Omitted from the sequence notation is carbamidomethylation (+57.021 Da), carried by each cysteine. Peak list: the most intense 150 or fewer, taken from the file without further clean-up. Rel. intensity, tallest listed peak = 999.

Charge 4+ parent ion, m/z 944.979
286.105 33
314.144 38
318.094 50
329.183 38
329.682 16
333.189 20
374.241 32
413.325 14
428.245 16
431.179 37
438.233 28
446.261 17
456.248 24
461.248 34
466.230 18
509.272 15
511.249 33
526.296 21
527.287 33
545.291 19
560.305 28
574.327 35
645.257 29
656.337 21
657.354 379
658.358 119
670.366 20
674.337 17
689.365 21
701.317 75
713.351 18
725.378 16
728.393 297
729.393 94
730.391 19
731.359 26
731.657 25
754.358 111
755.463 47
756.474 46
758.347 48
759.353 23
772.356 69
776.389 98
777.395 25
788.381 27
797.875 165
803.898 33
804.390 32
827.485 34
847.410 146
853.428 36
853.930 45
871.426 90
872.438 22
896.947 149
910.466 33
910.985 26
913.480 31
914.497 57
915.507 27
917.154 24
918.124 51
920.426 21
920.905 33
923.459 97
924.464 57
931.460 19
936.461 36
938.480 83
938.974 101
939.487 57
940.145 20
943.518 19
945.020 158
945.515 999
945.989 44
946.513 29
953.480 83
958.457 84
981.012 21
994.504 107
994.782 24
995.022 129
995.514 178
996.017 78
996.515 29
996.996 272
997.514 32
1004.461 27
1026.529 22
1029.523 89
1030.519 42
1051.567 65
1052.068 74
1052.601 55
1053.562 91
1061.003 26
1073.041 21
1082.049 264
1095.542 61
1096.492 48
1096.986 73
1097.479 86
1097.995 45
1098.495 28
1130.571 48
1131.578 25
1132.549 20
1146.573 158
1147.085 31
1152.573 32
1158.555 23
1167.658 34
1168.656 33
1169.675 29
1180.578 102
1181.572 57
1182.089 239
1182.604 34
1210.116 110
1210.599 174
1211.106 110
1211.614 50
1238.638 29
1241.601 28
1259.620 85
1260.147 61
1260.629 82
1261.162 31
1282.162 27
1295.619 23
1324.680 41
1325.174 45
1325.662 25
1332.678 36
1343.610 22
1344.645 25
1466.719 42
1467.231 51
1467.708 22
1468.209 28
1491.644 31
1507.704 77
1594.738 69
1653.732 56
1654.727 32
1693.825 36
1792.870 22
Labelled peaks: y3 (374.24), y5 (560.31), y6 (657.35), y6 2+ (329.18), y7 (728.39), y9 (914.50), y10 (1029.52), y11 (1130.57), y12 (1259.62), b3 (314.14), b5 (526.30), b7 (788.38), b14 2+ (803.90), b15 2+ (853.43), b17 2+ (938.48), b18 2+ (995.02), b19 2+ (1051.57), b22 2+ (1210.12), y12-H2O (1241.60), b5-NH3 (509.27), b27-H2O 2+ (1466.72), b32-NH3 2+ (1693.83), internal SDD (318.09), internal LSDD (431.18), internal PGENL (511.25), y6 2+ 13C (329.68), y6 13C (658.36), y7 13C (729.39), y7 13C2 (730.39), b15 2+ 13C (853.93), y9 13C (915.51), b17 2+ 13C (938.97), y10 13C (1030.52), b19 2+ 13C (1052.07), y11 13C (1131.58), y12 13C (1260.63), b27-H2O 2+ 13C (1467.23)
Potential peptides:
1) GQQLVMMPNKHNVEVLGILSDDVETDSVAPGENLK - 0.90
PTMs: none | Formula: C161H266N44O56S2 | Calculated monoisotopic mass: 3775.8761 Da | Explained intensity: 27% | Bonds covered: 17 of 34 | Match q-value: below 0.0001 | Stretches of unproven order: G1-Q3, L4-V5, P8-E14, L16-G17, S20-D22, S27-V28, G31-E32, N33-K35

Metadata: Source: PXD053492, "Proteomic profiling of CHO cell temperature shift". The origin of the sample is Cricetulus griseus. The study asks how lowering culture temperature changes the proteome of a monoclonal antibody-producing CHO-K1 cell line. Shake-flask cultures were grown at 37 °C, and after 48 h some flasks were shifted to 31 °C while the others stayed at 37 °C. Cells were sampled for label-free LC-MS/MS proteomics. Sample conditions: strain: CHO-K1 (monoclonal antibody producing); material: cells; medium: SFM-II; treatment: 37 °C (no shift). Protease for the digest: trypsin. Peptides were fragmented with HCD and the spectra were recorded on Orbitrap Eclipse.